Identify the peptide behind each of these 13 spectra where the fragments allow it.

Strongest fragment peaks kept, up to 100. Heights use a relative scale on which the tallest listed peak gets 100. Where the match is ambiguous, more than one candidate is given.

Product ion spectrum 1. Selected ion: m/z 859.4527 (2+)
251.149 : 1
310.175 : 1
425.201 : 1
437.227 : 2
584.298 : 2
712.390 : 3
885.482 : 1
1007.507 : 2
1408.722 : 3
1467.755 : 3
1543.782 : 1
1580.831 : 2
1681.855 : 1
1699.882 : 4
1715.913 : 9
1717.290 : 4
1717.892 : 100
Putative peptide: HLWFKPEELIDYK - highly likely
Modified residues: none
Formula: C84H120N18O21
Calculated mass: 1716.8875 Da
Precursor error: +1.9 ppm
Matched intensity: 84%
Cleavage: one end was not made by the enzyme
Fragment ions: 251.149 is b2 | 310.175 is y2 | 425.201 is y3 | 437.227 is b3 | 584.298 is b4 | 712.390 is b5 | 1408.722 is b11 | 1467.755 is y11 | 1580.831 is y12 | 1717.892 is precursor

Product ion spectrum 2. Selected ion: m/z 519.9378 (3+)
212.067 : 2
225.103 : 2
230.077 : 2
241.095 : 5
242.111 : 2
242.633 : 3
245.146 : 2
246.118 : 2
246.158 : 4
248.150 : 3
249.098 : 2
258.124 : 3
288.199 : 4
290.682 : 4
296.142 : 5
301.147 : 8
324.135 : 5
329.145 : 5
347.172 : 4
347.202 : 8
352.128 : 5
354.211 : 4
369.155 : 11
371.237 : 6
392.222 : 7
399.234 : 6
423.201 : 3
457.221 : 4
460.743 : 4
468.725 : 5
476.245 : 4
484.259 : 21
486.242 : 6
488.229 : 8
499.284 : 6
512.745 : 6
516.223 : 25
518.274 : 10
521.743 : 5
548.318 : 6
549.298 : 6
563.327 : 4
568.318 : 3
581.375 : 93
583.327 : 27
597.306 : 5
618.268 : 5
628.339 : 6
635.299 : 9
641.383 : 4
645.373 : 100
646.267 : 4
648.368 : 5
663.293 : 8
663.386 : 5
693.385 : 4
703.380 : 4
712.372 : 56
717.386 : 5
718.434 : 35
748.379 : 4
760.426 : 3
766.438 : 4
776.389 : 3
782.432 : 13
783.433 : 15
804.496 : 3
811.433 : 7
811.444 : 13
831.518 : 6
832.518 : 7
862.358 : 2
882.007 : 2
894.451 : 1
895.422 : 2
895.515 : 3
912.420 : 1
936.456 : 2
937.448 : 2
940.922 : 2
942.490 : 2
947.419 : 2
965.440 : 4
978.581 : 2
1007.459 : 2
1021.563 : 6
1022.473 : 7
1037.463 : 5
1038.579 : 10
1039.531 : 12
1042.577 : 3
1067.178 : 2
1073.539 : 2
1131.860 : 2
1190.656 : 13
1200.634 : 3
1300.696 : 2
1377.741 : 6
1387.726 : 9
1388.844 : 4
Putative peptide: WAQ(-17.03)FFIHPLM(+15.99)IR - more likely than not
Fragment ions: 258.124 is b2 | 288.199 is y2 | 352.128 is b3-NH3 | 369.155 is b3 | 371.237 is y3-CH4SO | 457.221 is b7^2+ | 488.229 is a4 | 516.223 is b4 | 548.318 is y4 | 581.375 is y5-CH4SO | 628.339 is y5-NH3 | 635.299 is a5 | 645.373 is y5 | 646.267 is b5-NH3 | 663.293 is b5 | 718.434 is y6-CH4SO | 748.379 is a6 | 776.389 is b6 | 782.432 is y6 | 831.518 is y7-CH4SO | 895.422 is b7-H2O | 895.515 is y7 | 978.581 is y8-CH4SO | 1042.577 is y8 | 1300.696 is y10

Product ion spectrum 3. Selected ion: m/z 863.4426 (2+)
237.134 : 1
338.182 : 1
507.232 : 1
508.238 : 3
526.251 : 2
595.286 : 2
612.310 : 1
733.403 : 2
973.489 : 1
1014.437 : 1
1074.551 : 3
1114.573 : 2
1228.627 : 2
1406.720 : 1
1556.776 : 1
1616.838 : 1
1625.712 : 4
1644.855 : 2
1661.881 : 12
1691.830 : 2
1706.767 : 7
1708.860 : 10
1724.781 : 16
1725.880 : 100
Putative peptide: GLNVNNPHFLIM(+15.99)QGR - highly likely
Modified residues: oxidation on M12
Formula: C75H120N24O21S
Calculated mass: 1724.8781 Da
Precursor error: -4.3 ppm
Matched intensity: 62%
Source protein: Structural maintenance of chromosomes protein 2 (Smc2, Q8CG48)
Protein positions: 135-149
Cleavage: one end was not made by the enzyme
Fragment ions: 507.232 is y4 | 595.286 is b6-NH3 | 612.310 is b6 | 733.403 is y6 | 1114.573 is y9 | 1228.627 is y10 | 1725.880 is precursor

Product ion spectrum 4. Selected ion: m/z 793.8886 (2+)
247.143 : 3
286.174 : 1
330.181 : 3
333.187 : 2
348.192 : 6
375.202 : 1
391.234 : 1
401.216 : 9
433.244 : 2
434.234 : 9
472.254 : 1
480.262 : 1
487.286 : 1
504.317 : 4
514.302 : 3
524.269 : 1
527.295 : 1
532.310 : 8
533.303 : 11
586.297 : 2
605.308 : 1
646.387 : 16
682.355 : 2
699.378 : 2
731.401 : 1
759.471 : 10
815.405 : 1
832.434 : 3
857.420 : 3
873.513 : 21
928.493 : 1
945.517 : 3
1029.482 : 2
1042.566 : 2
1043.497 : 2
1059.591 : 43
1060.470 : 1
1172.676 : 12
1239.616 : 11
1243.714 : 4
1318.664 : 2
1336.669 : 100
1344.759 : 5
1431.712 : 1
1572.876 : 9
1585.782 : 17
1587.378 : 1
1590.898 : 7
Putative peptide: SYPPITDWFWFK - about even
Fragment ions: 480.262 is y3 | 524.269 is int PPITD | 1029.482 is y7 | 1239.616 is y9 | 1318.664 is y10-H2O | 1336.669 is y10

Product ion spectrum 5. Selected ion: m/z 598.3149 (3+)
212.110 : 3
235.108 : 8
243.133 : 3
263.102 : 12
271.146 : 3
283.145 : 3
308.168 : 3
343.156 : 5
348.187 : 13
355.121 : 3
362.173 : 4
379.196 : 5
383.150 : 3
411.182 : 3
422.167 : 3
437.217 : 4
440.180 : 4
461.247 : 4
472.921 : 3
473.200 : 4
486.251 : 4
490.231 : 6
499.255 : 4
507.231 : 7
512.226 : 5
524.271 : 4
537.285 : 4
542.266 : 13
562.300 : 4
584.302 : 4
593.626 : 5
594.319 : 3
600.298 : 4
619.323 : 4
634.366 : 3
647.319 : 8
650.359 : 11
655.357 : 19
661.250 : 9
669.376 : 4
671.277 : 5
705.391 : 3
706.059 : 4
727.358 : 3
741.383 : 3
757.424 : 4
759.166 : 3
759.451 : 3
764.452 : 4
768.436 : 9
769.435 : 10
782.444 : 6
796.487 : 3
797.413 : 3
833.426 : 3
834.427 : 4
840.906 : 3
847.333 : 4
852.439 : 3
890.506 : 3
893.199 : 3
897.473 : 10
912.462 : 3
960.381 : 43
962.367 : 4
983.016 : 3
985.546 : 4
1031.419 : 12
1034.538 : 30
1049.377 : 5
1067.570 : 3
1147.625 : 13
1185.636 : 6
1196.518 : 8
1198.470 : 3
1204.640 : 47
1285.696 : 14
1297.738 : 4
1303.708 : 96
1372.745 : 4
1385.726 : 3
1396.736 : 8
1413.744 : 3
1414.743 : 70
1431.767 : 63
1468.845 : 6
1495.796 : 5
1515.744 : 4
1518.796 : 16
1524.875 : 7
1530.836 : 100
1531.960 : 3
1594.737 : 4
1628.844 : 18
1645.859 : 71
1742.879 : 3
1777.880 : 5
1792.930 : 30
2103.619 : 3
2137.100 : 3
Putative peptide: FDVQVGLHELLGHGSGK - almost certain
Modified residues: none
Formula: C80H125N23O24
Calculated mass: 1791.9268 Da
Precursor error: -2.2 ppm
Matched intensity: 62%
Cleavage: one end was not made by the enzyme
Fragment ions: 235.108 is a2 | 243.133 is int EL | 263.102 is b2 | 348.187 is y4 | 362.173 is b3 | 473.200 is b4-NH3 | 490.231 is b4 | 542.266 is y6 | 594.319 is y12-NH3^2+ | 655.357 is y7 | 741.383 is b7-H2O | 768.436 is y8 | 897.473 is y9 | 1034.538 is y10 | 1147.625 is y11 | 1204.640 is y12 | 1285.696 is y13-H2O | 1303.708 is y13 | 1413.744 is y14-H2O | 1414.743 is y14-NH3 | 1431.767 is y14 | 1530.836 is y15 | 1645.859 is y16 | 1792.930 is precursor

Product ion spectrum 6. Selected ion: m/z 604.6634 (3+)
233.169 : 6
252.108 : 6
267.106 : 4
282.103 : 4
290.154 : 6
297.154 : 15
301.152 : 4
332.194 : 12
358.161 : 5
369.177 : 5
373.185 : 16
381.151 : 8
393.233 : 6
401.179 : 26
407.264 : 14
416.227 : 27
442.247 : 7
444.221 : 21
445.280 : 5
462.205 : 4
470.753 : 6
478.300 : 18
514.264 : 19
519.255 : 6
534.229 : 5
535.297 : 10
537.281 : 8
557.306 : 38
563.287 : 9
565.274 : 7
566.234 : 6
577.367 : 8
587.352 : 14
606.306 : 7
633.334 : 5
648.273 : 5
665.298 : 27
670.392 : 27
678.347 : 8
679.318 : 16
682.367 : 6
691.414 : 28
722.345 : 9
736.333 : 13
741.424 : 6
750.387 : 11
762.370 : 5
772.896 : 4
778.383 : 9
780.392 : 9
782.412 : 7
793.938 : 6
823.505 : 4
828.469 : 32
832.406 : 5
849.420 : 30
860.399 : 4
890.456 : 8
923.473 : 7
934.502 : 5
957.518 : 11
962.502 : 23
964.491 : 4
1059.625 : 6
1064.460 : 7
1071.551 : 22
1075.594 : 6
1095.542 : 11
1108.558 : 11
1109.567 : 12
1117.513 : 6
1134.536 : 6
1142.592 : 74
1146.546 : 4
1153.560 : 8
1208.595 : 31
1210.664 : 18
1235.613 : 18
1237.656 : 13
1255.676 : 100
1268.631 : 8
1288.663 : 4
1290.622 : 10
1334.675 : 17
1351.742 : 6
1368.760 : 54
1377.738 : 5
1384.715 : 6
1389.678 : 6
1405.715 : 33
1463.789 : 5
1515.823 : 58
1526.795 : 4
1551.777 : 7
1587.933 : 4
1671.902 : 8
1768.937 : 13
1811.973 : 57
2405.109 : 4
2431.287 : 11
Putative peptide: AT(-18.01)AAFILANEHNVALFK - highly likely
Modified residues: dehydration on T2
Formula: C85H130N22O22
Calculated mass: 1810.9730 Da
Precursor error: -2.6 ppm
Matched intensity: 56%
Source protein: Importin-5 (Ipo5, Q8BKC5)
Protein positions: 196-212
Fragment ions: 252.108 is int HN | 267.106 is int EH | 297.154 is b4 | 332.194 is int AFI | 373.185 is int T(-18.01)AAF | 381.151 is int NEH | 407.264 is y3 | 416.227 is a5 | 444.221 is b5 | 445.280 is int AFIL | 478.300 is y4 | 557.306 is b6 | 563.287 is y10-NH3^2+ | 577.367 is y5 | 670.392 is b7 | 691.414 is y6 | 741.424 is b8 | 793.938 is y14^2+ | 828.469 is y7 | 957.518 is y8 | 1071.551 is y9 | 1142.592 is y10 | 1235.613 is b12 | 1237.656 is y11-H2O | 1255.676 is y11 | 1334.675 is b13 | 1351.742 is y12-NH3 | 1368.760 is y12 | 1405.715 is b14 | 1515.823 is y13 | 1811.973 is precursor

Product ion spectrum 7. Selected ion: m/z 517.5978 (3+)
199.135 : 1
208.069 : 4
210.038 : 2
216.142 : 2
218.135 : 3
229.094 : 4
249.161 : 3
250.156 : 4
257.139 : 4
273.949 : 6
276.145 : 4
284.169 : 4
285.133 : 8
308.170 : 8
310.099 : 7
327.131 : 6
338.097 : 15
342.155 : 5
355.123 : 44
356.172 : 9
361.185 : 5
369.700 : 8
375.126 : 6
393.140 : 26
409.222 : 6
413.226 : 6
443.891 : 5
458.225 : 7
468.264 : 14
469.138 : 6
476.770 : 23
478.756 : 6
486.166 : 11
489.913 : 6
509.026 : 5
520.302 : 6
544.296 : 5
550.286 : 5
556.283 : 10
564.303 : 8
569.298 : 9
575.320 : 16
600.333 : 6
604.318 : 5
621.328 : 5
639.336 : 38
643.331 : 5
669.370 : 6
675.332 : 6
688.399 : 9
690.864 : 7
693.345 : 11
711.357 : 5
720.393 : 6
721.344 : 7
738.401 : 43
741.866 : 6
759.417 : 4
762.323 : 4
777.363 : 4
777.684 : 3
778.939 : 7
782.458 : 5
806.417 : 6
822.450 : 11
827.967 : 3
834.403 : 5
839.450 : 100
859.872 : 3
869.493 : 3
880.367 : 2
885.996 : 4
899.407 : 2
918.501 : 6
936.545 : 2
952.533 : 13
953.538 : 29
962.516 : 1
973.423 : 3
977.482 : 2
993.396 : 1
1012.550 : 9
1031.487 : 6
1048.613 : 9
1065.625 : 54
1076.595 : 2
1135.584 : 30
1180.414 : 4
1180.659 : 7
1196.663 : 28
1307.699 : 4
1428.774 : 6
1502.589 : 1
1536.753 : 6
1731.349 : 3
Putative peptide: E(-18.01)NEMLITVAHFHK - about even; else ENE(-18.01)MLITVAHFHK - less likely
Same sequence; the site is what is uncertain.
Source protein: Ubiquitin carboxyl-terminal hydrolase 7 (Usp7, Q6A4J8)
Protein positions: 986-998
Fragment ions for the leading candidate: 208.069 is b2-H2O | 257.139 is int HF-CO | 284.169 is y2 | 285.133 is int HF | 308.170 is int VAH | 327.131 is a3 | 338.097 is b3-NH3 | 355.123 is b3 | 356.172 is int AHF | 369.700 is y6^2+ | 409.222 is int TVAH | 413.226 is y3-H2O | 468.264 is y8-NH3^2+ | 469.138 is b4-NH3 | 476.770 is y8^2+ | 486.166 is b4 | 550.286 is y4-H2O | 639.336 is y5 | 738.401 is y6 | 839.450 is y7 | 952.533 is y8 | 1065.625 is y9 | 1196.663 is y10 | 1307.699 is y11-H2O

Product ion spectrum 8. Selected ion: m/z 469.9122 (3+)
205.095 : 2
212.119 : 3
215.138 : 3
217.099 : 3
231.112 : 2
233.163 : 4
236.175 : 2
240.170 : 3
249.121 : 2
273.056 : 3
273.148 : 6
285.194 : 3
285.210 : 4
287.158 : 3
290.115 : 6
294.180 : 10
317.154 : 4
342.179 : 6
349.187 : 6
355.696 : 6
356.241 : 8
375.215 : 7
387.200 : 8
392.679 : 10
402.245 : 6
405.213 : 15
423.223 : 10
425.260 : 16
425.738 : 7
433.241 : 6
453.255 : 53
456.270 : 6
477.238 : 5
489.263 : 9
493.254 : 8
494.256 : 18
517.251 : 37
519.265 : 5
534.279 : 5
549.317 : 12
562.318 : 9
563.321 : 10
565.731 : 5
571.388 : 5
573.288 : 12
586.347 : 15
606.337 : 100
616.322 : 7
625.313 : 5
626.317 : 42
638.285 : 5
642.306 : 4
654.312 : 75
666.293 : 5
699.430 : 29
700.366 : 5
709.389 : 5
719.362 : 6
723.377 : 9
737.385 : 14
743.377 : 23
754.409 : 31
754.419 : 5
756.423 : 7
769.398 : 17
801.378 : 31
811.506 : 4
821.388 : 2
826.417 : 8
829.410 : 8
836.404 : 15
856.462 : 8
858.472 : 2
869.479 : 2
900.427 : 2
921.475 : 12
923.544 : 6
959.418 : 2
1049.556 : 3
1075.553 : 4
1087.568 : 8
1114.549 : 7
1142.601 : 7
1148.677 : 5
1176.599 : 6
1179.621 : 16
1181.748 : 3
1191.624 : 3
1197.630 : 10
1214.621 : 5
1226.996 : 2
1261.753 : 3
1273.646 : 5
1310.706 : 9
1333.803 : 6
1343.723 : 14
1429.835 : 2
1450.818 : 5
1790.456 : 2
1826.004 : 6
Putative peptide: RM(+15.99)VNHFIAEFK - almost certain
Modified residues: oxidation on M2
Formula: C64H98N18O16S
Calculated mass: 1406.7129 Da
Precursor error: +1.3 ppm
Matched intensity: 38%
Source protein: Heat shock cognate 71 kDa protein (Hspa8, P63017)
Protein positions: 236-246
Cleavage: one end was not made by the enzyme
Fragment ions: 212.119 is y3^2+ | 294.180 is y2 | 375.215 is a3 | 392.679 is b6-NH3^2+ | 405.213 is y3-H2O | 423.223 is y3 | 453.255 is b4-CH4SO | 477.238 is y4-NH3 | 493.254 is b8^2+ | 494.256 is y4 | 517.251 is b4 | 626.317 is y10^2+ | 654.312 is b5 | 737.385 is y6-NH3 | 754.409 is y6 | 801.378 is b6 | 1087.568 is y9-NH3 | 1114.549 is b9

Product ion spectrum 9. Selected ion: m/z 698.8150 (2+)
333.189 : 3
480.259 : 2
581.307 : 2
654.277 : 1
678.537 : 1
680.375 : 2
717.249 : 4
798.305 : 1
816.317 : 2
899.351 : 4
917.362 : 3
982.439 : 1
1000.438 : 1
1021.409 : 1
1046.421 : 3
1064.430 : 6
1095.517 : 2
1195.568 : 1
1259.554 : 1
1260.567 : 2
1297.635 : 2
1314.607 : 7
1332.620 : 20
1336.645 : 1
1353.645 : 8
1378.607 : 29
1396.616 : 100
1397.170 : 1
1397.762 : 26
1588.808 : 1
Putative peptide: HTM(+15.99)TDDVTFWK - highly likely
Modified residues: oxidation on M3
Formula: C62H89N15O20S
Calculated mass: 1395.6129 Da
Precursor error: +1.8 ppm
Matched intensity: 56%
Cleavage: one end was not made by the enzyme
Fragment ions: 333.189 is y2 | 480.259 is y3 | 581.307 is y4 | 680.375 is y5 | 717.249 is b6 | 798.305 is b7-H2O | 816.317 is b7 | 899.351 is b8-H2O | 917.362 is b8 | 1000.438 is b9-CH4SO | 1046.421 is b9-H2O | 1064.430 is b9 | 1259.554 is y10 | 1396.616 is precursor

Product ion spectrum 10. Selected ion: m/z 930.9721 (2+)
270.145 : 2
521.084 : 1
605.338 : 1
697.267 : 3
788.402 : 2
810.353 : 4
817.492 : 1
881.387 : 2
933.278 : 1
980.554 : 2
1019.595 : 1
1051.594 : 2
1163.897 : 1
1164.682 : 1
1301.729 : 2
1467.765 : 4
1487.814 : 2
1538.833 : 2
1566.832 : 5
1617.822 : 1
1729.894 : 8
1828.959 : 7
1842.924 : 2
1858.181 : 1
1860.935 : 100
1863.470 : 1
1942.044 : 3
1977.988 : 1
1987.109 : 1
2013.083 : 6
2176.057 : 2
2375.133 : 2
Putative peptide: SGGGDWHIAYVLLYGPR - highly likely
Modified residues: none
Formula: C87H125N23O23
Calculated mass: 1859.9319 Da
Precursor error: -1.2 ppm
Matched intensity: 68%
Source protein: Ubiquitin carboxyl-terminal hydrolase 14 (Usp14, Q9JMA1)
Protein positions: 466-482
Cleavage: one end was not made by the enzyme
Fragment ions: 605.338 is y5 | 697.267 is b7 | 810.353 is b8 | 817.492 is y7 | 881.387 is b9 | 980.554 is y8 | 1051.594 is y9 | 1164.682 is y10 | 1301.729 is y11 | 1487.814 is y12 | 1860.935 is precursor

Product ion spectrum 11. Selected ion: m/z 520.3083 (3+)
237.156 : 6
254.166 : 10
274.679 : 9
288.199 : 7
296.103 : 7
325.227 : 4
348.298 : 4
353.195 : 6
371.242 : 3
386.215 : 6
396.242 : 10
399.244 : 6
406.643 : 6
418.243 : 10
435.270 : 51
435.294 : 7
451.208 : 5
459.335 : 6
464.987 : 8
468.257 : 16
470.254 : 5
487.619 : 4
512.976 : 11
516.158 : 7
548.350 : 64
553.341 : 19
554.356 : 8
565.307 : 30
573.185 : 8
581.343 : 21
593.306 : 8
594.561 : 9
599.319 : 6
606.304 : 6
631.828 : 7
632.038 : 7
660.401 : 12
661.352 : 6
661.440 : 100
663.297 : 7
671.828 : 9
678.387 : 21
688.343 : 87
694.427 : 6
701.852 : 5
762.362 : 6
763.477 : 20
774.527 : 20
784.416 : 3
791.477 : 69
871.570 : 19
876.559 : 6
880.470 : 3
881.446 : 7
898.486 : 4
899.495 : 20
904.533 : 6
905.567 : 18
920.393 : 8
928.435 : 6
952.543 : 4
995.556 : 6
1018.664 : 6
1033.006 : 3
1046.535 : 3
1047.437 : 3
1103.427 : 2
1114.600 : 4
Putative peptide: C(+57.02)LQNILGVILFLR - about even
Fragment ions: 274.679 is y4^2+ | 288.199 is y2 | 418.243 is y3-NH3 | 435.270 is y3 | 548.350 is y4 | 661.440 is y5 | 880.470 is b8-H2O | 881.446 is b8-NH3 | 898.486 is b8

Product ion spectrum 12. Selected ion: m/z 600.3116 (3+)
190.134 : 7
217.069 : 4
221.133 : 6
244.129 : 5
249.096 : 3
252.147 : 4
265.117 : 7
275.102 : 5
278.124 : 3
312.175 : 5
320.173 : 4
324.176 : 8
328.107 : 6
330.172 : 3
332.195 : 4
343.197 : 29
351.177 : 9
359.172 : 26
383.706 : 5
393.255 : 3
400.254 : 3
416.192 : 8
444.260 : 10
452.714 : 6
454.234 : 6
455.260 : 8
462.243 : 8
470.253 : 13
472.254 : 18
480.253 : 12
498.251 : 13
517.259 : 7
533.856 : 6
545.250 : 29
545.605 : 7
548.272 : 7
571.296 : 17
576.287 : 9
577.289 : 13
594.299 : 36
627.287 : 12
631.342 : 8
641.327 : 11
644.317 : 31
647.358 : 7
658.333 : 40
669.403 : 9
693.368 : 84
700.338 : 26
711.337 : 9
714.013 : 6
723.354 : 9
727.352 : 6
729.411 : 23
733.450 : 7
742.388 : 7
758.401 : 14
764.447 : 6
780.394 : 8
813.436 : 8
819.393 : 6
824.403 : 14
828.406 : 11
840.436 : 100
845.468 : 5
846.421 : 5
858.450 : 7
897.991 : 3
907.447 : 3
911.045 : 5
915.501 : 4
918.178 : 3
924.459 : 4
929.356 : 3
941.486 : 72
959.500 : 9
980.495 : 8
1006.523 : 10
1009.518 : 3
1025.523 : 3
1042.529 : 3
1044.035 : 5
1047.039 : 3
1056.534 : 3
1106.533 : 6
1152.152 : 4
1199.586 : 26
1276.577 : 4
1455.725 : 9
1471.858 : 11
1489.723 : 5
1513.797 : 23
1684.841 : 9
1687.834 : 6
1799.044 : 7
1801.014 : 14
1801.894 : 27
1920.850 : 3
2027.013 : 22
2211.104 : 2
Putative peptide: IPNFWVTTFVNHPQV - almost certain
Modified residues: none
Formula: C87H123N21O21
Calculated mass: 1797.9202 Da
Precursor error: -4.0 ppm
Matched intensity: 45%
Cleavage: one end was not made by the enzyme
Fragment ions: 343.197 is y3 | 351.177 is int VNH | 359.172 is int PNF | 444.260 is a4 | 462.243 is y8-H2O^2+ | 472.254 is b4 | 480.253 is y4 | 545.250 is int PNFW | 594.299 is y5 | 644.317 is int PNFWV | 658.333 is b5 | 693.368 is y6 | 840.436 is y7 | 858.450 is b7 | 924.459 is y8-NH3 | 941.486 is y8 | 959.500 is b8 | 1042.529 is y9

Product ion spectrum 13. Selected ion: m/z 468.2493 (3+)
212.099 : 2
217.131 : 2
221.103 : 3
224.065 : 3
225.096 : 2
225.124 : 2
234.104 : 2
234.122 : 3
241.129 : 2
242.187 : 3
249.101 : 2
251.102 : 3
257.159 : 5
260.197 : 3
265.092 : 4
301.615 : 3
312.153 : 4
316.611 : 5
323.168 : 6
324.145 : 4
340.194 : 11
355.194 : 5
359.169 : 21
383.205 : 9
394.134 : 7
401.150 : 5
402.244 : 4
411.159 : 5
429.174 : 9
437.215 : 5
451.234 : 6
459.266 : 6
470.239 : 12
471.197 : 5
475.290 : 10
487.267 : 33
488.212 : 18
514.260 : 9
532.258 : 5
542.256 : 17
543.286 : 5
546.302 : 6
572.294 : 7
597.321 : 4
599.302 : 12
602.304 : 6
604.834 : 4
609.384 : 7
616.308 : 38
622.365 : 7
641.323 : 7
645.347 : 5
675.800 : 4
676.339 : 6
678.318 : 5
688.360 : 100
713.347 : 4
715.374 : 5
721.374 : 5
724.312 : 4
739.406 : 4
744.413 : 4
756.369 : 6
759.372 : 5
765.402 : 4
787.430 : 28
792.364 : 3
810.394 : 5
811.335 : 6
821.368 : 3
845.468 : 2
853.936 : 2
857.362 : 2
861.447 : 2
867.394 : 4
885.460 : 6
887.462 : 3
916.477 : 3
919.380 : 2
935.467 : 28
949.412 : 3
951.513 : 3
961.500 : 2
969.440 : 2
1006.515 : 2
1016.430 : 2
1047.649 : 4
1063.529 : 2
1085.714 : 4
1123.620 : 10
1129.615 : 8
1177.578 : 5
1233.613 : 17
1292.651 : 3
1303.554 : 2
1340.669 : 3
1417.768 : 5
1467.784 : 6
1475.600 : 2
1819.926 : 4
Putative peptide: KPNFEVGS(-18.01)SSQLK - about even; else KPNFEVGSS(-18.01)SQLK - about even
Same sequence; the site is what is uncertain.
Source protein: Anamorsin (Ciapin1, Q8WTY4)
Protein positions: 163-175
Fragment ions for the leading candidate: 242.187 is y2-H2O | 260.197 is y2 | 323.168 is b3-NH3 | 340.194 is b3 | 359.169 is int PNF | 470.239 is b4-NH3 | 475.290 is y4 | 487.267 is b4 | 488.212 is int PNFE | 616.308 is b5 | 688.360 is y7 | 715.374 is b6 | 787.430 is y8 | 916.477 is y9 | 1063.529 is y10 | 1177.578 is y11

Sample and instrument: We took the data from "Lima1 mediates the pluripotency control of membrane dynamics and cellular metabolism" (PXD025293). The sample was prepared from Mus musculus. Proteins were subjected to digestion with trypsin. Data were collected on timsTOF Pro. Charge deconvolution was applied to those fragments whose charge was readable.